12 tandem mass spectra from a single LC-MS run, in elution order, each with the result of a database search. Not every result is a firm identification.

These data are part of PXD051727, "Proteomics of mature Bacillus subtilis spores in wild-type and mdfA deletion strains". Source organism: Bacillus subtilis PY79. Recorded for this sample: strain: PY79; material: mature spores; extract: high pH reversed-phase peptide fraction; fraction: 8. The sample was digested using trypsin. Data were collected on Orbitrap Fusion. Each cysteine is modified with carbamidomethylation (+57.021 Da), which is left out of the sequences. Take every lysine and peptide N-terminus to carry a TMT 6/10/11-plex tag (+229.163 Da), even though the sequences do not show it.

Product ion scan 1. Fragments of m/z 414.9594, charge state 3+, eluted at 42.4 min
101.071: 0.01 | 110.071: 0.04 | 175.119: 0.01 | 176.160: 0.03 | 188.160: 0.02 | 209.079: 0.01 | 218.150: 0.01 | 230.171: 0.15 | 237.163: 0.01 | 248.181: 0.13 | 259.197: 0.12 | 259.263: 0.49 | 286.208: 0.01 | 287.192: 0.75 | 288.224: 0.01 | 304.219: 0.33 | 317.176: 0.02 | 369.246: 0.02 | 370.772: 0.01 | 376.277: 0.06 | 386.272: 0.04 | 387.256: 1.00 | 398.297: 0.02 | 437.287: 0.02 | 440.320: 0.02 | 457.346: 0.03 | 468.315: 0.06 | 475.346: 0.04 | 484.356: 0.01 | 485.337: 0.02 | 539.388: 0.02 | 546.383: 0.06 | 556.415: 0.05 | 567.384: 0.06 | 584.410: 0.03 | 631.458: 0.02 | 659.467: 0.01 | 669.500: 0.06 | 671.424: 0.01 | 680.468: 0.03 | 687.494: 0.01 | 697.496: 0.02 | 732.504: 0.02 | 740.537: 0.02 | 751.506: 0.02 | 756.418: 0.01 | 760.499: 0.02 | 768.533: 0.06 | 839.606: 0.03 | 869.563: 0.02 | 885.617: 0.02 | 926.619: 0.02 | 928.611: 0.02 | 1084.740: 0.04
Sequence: RVVIAVK (fairly confident, 90%)
Elemental formula: C52[13C]8H109N13[15N]2O12
Mass error: -2.0 ppm
Fragment assignments: 230.171 cleaved tag | 376.277 y(1) | 386.272 b(1) | 457.346 a(2) | 468.315 b(2)-NH3 | 475.346 y(2) | 485.337 b(2) | 546.383 y(3) | 556.415 a(3) | 567.384 b(3)-NH3 | 584.410 b(3) | 659.467 y(4) | 669.500 a(4) | 680.468 b(4)-NH3 | 697.496 b(4) | 740.537 a(5) | 751.506 b(5)-NH3 | 768.533 b(5)

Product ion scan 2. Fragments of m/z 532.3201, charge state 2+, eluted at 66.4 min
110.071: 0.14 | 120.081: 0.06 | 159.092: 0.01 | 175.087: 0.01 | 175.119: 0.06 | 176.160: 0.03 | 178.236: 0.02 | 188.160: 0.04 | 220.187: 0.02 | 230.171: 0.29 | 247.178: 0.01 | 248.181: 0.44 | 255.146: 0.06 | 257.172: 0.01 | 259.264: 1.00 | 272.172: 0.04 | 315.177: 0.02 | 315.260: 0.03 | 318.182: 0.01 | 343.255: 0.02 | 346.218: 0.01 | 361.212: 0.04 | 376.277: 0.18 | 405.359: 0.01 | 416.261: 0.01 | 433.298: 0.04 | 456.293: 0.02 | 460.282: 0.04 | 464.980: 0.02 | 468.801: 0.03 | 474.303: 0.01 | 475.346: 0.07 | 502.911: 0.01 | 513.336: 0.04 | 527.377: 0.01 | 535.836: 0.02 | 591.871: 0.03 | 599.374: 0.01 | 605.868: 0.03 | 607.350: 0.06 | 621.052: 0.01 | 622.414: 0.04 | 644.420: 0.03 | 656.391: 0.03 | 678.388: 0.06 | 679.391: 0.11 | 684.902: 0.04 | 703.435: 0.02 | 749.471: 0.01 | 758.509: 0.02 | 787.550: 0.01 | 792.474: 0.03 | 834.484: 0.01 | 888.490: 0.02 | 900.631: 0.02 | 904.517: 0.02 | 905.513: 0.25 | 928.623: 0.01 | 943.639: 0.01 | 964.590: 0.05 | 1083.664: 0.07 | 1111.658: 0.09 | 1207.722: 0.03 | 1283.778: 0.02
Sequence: MVFAIPR at M+1 (fairly confident, 85%)
Elemental formula: C47[13C]4H84N11[15N]O10S
Fragment assignments: 120.081 immonium F | 175.119 y(1) | 230.171 cleaved tag | 255.146 y(2)-NH3 | 272.172 y(2) | 361.212 b(1) | 456.293 y(4) | 460.282 b(2) | 607.350 b(3) | 678.388 b(4) | 679.391 b(4) isotope

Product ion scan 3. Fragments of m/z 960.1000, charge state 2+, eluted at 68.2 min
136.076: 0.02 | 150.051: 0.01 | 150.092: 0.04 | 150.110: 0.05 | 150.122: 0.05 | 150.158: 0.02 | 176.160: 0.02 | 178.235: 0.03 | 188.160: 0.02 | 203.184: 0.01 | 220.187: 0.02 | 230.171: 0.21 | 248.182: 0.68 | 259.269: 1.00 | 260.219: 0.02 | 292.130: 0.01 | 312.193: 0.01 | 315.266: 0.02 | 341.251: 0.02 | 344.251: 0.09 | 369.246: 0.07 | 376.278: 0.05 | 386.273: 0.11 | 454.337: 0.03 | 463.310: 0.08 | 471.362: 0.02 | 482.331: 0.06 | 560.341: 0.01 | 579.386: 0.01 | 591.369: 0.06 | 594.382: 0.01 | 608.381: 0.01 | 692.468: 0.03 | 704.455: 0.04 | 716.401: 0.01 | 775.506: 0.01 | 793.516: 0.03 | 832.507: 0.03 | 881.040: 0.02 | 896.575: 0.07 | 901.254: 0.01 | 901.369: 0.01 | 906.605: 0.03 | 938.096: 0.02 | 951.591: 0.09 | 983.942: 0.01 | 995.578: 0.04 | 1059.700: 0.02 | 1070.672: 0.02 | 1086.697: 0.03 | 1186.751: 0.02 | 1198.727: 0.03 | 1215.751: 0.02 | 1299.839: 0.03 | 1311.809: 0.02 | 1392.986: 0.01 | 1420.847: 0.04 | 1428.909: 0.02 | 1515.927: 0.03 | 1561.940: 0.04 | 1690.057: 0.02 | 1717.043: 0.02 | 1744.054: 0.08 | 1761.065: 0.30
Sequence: RLPLTLYQIQSK at M+1 (fairly confident, 95%)
Elemental formula: C83[13C]8H154N20[15N]2O22
Fragment assignments: 136.076 immonium Y | 230.171 cleaved tag | 376.278 y(1) | 386.273 b(1) | 463.310 y(2) | 471.362 a(2) | 482.331 b(2)-NH3 | 579.386 b(3)-NH3 | 591.369 y(3) | 692.468 b(4)-NH3 | 704.455 y(4) | 793.516 b(5)-NH3 | 832.507 y(5) | 906.605 b(6)-NH3 | 995.578 y(6) | 1086.697 b(7)

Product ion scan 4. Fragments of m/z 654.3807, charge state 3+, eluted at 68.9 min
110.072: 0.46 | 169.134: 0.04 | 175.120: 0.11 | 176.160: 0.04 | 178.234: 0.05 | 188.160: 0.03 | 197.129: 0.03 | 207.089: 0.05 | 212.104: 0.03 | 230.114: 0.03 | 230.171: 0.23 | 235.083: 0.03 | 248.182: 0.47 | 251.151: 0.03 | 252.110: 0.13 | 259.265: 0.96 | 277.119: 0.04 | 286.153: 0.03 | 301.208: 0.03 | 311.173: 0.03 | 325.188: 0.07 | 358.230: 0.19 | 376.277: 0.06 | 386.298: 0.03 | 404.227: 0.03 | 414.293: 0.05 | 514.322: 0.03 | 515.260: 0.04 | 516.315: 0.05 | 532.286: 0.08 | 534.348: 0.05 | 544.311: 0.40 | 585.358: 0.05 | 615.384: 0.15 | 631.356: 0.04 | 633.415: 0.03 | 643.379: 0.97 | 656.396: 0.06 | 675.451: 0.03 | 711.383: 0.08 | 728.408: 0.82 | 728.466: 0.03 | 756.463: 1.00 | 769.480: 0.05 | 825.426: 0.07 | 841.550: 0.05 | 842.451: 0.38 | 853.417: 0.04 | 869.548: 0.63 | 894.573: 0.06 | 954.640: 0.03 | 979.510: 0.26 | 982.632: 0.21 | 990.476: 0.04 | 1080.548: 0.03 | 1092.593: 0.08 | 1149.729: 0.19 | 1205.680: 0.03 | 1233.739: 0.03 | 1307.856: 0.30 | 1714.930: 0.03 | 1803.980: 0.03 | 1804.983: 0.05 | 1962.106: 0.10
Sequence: QWVIIIHNPVQTQR (confident, 99%)
Elemental formula: C87[13C]4H146N25[15N]O22
Mass error: -0.3 ppm
Fragment assignments: 110.072 immonium H | 169.134 internal-PV-CO | 175.120 y(1) | 197.129 internal-PV | 212.104 internal-NP | 230.114 internal-QT | 230.171 cleaved tag | 251.151 internal-IH | 252.110 internal-HN | 286.153 y(2)-NH3 | 311.173 internal-NPV | 325.188 internal-PVQ | 358.230 b(1) | 404.227 y(3) | 515.260 y(4)-NH3 | 516.315 a(2) | 532.286 y(4) | 544.311 b(2) | 615.384 a(3) | 631.356 y(5) | 643.379 b(3) | 711.383 y(6)-NH3 | 728.408 y(6) | 728.466 a(4) | 756.463 b(4) | 825.426 y(7)-NH3 | 841.550 a(5) | 842.451 y(7) | 869.548 b(5) | 954.640 a(6) | 979.510 y(8) | 982.632 b(6) | 1092.593 y(9) | 1205.680 y(10) | 1233.739 b(8)

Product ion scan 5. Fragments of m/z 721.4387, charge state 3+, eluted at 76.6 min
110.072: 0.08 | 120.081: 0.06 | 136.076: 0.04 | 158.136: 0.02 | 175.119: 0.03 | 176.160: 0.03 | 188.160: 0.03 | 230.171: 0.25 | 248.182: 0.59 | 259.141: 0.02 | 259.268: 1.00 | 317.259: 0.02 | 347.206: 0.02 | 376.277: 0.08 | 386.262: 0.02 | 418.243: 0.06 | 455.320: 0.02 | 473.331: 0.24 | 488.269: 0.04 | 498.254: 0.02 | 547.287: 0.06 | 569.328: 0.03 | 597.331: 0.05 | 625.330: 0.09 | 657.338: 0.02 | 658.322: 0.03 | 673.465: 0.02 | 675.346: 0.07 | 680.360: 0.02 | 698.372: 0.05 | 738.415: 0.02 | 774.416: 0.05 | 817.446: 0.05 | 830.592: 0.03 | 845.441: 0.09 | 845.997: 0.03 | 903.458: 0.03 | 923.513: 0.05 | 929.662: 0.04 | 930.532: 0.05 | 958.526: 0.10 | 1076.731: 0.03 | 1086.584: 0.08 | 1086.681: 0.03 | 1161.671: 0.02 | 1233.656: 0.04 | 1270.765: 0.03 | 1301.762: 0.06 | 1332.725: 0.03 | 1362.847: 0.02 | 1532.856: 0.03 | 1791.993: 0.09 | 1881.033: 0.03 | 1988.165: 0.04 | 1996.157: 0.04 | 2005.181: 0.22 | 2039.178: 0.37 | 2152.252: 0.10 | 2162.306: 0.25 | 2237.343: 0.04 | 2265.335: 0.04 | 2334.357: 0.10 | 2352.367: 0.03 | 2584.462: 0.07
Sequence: DH[Oxidation]VTFIQFVKPK (leaning, 75%)
Fragment assignments: 110.072 immonium H | 120.081 immonium F | 230.171 cleaved tag | 376.277 y(1) | 455.320 y(2)-H2O | 473.331 y(2) | 498.254 b(2) | 569.328 a(3) | 680.360 b(4)-H2O | 698.372 b(4) | 817.446 a(5) | 830.592 y(3) | 845.441 b(5) | 929.662 y(4) | 930.532 a(6) | 958.526 b(6) | 1076.731 y(5) | 1086.584 b(7) | 1233.656 b(8) | 1332.725 b(9) | 2162.306 parent

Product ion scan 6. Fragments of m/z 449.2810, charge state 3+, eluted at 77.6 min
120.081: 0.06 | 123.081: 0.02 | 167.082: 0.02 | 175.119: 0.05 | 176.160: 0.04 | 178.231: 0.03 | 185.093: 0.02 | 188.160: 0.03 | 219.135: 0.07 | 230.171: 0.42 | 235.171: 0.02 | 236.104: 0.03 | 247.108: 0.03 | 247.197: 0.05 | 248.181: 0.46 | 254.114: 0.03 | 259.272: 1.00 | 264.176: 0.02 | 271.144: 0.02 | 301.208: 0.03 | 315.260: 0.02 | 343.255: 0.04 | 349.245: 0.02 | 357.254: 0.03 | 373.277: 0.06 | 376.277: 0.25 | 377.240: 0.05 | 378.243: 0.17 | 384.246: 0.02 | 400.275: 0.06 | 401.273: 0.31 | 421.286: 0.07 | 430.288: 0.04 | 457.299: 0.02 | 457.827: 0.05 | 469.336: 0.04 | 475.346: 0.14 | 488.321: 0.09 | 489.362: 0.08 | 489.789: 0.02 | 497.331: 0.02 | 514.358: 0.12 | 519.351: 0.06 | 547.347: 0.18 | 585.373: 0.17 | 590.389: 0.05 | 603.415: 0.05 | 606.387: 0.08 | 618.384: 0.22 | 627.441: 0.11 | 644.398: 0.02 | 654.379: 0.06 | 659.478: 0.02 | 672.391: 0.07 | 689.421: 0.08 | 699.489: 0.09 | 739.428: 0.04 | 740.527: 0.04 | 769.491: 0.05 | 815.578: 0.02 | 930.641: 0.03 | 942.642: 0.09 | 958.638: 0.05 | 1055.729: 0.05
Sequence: LGFAAAPSLLR at M+1 (confident, 99%)
Elemental formula: C60[13C]4H106N15[15N]O15
Fragment assignments: 120.081 immonium F | 175.119 y(1) | 230.171 cleaved tag | 315.260 a(1) | 343.255 b(1) | 400.275 b(2) | 488.321 y(4) | 519.351 a(3) | 547.347 b(3) | 585.373 y(5) | 590.389 a(4) | 618.384 b(4) | 689.421 b(5)

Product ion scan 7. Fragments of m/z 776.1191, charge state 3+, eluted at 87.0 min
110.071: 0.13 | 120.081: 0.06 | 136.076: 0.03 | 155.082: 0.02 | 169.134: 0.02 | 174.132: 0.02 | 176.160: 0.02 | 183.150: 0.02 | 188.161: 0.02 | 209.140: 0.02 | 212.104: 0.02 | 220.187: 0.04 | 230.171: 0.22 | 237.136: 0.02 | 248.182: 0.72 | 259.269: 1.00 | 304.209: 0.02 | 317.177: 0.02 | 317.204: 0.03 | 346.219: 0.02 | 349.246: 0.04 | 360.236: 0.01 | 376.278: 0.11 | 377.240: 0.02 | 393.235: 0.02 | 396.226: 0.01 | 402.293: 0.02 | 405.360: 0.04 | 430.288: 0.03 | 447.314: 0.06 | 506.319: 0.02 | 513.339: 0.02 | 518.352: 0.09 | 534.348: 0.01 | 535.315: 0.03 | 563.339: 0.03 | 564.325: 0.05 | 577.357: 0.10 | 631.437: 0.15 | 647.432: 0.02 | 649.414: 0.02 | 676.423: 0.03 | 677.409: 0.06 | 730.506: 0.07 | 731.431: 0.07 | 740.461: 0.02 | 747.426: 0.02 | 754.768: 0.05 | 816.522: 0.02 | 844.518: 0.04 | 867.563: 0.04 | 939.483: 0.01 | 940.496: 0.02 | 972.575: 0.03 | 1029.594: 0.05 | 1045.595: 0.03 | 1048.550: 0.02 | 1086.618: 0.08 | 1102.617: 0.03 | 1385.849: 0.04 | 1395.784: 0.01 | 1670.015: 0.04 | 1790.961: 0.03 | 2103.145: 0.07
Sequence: SIFPGIQGGP[Oxidation]LM[Oxidation]HVIAAK (leaning, 70%)
Fragment assignments: 110.071 immonium H | 120.081 immonium F | 230.171 cleaved tag | 317.204 b(1) | 376.278 y(1) | 396.226 internal-PGIQ | 402.293 a(2) | 430.288 b(2) | 447.314 y(2) | 518.352 y(3) | 577.357 b(3) | 631.437 y(4) | 730.506 y(5) | 731.431 b(5) | 816.522 a(6) | 844.518 b(6) | 867.563 y(6) | 972.575 b(7) | 1029.594 b(8) | 1086.618 b(9) | 1395.784 b(12)-CH4SO

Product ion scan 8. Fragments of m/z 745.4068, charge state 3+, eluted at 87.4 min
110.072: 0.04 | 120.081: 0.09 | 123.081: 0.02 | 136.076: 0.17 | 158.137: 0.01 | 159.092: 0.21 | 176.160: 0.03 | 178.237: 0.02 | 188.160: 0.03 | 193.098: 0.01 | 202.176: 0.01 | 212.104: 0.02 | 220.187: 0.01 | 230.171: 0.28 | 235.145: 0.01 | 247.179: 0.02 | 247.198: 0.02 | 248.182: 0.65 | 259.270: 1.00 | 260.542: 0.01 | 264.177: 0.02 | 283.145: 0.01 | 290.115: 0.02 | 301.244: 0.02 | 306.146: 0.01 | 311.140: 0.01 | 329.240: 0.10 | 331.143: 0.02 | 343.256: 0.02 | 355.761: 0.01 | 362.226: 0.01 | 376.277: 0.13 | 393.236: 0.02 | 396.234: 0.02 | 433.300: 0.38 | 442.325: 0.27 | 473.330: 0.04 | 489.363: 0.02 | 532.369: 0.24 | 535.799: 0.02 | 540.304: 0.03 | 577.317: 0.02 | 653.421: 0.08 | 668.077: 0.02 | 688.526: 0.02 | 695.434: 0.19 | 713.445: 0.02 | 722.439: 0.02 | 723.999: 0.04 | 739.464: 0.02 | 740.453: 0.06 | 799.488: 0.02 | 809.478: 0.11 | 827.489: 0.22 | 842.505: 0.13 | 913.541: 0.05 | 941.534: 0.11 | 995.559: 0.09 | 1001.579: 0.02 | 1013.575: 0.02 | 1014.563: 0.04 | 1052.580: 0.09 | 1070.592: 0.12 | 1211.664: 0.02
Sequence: VIPNSSWGYSAFYVGK at M+1 (confident, 99%)
Elemental formula: C101[13C]8H159N21[15N]2O27
Fragment assignments: 120.081 immonium F | 136.076 immonium Y | 159.092 immonium W | 212.104 internal-PN | 230.171 cleaved tag | 283.145 internal-FY-CO | 301.244 a(1) | 306.146 internal-SAF | 311.140 internal-FY | 329.240 b(1) | 331.143 internal-SWG | 376.277 y(1) | 433.300 y(2) | 442.325 b(2) | 532.369 y(3) | 653.421 b(4) | 695.434 y(4) | 722.439 b(5)-H2O | 740.453 b(5) | 799.488 a(6) | 809.478 b(6)-H2O | 827.489 b(6) | 842.505 y(5) | 913.541 y(6) | 995.559 b(7)-H2O | 1013.575 b(7) | 1052.580 b(8)-H2O | 1070.592 b(8)

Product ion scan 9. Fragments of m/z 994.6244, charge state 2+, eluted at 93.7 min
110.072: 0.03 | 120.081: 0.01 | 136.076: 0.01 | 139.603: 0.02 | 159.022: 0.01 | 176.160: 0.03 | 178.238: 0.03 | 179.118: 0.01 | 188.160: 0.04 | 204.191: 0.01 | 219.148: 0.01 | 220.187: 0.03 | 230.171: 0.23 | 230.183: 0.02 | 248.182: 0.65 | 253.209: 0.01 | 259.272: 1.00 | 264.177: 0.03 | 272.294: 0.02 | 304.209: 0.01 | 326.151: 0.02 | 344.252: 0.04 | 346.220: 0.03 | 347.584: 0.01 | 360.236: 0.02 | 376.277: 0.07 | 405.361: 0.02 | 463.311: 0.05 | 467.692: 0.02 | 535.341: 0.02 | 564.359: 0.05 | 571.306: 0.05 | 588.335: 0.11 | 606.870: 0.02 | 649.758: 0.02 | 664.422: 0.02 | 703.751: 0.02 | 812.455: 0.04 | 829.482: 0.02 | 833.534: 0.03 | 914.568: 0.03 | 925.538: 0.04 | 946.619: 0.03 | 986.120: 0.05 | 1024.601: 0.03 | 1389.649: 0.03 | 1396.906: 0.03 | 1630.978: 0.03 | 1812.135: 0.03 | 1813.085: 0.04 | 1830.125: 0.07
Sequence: RSDLQLVLGLVTSK at M+1 (confident, 99%)
Elemental formula: C83[13C]8H161N21[15N]2O25
Fragment assignments: 230.171 cleaved tag | 376.277 y(1) | 463.311 y(2) | 564.359 y(3) | 571.306 b(3)-NH3 | 588.335 b(3) | 812.455 b(5)-NH3 | 829.482 b(5) | 833.534 y(6) | 925.538 b(6)-NH3 | 946.619 y(7) | 1024.601 b(7)-NH3

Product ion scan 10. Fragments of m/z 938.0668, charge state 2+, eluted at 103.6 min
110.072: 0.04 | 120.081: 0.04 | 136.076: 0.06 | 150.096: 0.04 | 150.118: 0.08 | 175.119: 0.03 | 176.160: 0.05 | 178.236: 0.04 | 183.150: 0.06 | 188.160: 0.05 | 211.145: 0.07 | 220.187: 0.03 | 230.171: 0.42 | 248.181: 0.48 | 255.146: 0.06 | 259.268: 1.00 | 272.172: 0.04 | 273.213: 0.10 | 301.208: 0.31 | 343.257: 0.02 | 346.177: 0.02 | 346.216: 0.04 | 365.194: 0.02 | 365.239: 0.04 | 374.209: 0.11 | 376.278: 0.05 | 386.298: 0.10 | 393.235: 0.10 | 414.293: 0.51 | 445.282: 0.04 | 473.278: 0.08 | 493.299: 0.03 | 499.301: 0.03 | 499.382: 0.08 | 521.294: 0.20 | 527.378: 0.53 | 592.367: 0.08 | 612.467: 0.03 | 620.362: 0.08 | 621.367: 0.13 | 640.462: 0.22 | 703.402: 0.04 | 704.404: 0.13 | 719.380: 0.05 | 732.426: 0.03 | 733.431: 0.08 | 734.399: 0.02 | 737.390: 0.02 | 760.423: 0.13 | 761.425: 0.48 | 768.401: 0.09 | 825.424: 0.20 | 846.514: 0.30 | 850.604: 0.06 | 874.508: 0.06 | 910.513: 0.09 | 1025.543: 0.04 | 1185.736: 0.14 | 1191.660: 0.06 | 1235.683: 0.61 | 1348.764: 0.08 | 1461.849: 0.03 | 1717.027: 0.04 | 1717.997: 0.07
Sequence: ALLIPLYVYTVQPR (confident, 99%)
Elemental formula: C88[13C]4H148N19[15N]O21
Mass error: -2.2 ppm
Fragment assignments: 136.076 immonium Y | 175.119 y(1) | 230.171 cleaved tag | 255.146 y(2)-NH3 | 272.172 y(2) | 273.213 a(1) | 301.208 b(1) | 374.209 internal-PLY | 386.298 a(2) | 414.293 b(2) | 473.278 internal-PLYV | 499.301 y(4) | 499.382 a(3) | 527.378 b(3) | 612.467 a(4) | 640.462 b(4) | 737.390 internal-PLYVYT | 850.604 b(6) | 1025.543 y(8) | 1235.683 y(10) | 1348.764 y(11) | 1461.849 y(12)

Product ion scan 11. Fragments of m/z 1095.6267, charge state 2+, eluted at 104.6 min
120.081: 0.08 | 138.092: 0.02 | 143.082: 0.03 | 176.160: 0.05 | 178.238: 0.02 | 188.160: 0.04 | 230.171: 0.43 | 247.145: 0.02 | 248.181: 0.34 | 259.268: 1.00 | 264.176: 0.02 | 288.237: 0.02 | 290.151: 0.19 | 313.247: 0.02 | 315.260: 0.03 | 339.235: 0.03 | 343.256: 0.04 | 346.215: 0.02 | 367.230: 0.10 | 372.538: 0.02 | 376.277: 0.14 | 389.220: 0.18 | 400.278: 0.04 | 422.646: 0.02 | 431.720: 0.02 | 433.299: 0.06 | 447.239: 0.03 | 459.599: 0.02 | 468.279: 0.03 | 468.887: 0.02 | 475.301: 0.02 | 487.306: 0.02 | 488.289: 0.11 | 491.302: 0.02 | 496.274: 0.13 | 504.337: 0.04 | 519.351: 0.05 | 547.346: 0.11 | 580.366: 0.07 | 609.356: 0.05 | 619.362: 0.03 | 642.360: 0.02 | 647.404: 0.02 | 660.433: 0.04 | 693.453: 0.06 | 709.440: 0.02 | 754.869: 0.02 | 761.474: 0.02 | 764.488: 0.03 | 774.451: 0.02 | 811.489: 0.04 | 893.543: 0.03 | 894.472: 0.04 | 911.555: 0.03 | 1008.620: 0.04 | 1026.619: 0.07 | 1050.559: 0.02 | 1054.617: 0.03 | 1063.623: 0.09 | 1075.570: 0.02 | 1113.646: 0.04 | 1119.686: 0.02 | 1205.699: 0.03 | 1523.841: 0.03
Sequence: HELSM[Oxidation]NLLLEALFGK at M+1 (confident, 99%)
Elemental formula: C94[13C]8H167N21[15N]2O27S
Fragment assignments: 120.081 immonium F | 230.171 cleaved tag | 339.235 a(1) | 367.230 b(1) | 376.277 y(1) | 433.299 y(2) | 468.279 a(2) | 496.274 b(2) | 580.366 y(3) | 609.356 b(3) | 693.453 y(4) | 764.488 y(5) | 893.543 y(6) | 1119.686 y(8)

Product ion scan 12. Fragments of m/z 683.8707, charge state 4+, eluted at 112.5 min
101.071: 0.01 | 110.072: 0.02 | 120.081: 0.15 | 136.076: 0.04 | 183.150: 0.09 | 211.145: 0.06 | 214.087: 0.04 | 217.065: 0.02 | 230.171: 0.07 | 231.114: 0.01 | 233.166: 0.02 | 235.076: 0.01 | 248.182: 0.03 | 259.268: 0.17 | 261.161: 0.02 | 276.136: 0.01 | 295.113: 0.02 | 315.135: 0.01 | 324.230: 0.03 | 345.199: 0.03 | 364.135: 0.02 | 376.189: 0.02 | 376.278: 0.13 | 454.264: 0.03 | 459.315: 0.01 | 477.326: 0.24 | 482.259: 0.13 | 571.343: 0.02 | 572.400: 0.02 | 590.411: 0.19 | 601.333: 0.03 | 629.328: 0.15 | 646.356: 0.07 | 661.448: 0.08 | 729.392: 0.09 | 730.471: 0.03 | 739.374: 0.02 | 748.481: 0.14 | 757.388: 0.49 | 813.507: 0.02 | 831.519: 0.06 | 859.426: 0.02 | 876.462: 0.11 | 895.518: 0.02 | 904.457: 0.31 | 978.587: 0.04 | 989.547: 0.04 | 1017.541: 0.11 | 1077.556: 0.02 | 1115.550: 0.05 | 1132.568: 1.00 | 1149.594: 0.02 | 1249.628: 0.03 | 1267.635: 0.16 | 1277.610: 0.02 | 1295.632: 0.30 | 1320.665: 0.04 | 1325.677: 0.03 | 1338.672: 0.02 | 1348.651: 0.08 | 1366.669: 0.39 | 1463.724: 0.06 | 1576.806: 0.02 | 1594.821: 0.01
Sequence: DHFQFLDYAPILFM[Oxidation]SALTK at M+1 (confident, 99%)
Elemental formula: C124[13C]8H197N25[15N]2O33S
Fragment assignments: 101.071 immonium Q | 110.072 immonium H | 120.081 immonium F | 136.076 immonium Y | 183.150 internal-PI-CO | 211.145 internal-PI | 217.065 internal-M[Oxidation]S-H2O | 230.171 cleaved tag | 233.166 internal-FL-CO | 235.076 internal-M[Oxidation]S | 261.161 internal-FL | 276.136 internal-FQ | 295.113 internal-FM[Oxidation] | 324.230 internal-PIL | 345.199 b(1) | 376.189 internal-FLD | 376.278 y(1) | 454.264 a(2) | 459.315 y(2)-H2O | 477.326 y(2) | 482.259 b(2) | 572.400 y(3)-H2O | 590.411 y(3) | 601.333 a(3) | 629.328 b(3) | 661.448 y(4) | 729.392 a(4) | 730.471 y(5)-H2O | 739.374 b(4)-H2O | 748.481 y(5) | 757.388 b(4) | 831.519 y(6)-CH4SO | 876.462 a(5) | 895.518 y(6) | 904.457 b(5) | 978.587 y(7)-CH4SO | 989.547 a(6) | 1017.541 b(6) | 1115.550 b(7)-NH3 | 1132.568 b(7) | 1267.635 a(8) | 1295.632 b(8) | 1338.672 a(9) | 1348.651 b(9)-H2O | 1366.669 b(9) | 1463.724 b(10) | 1576.806 b(11)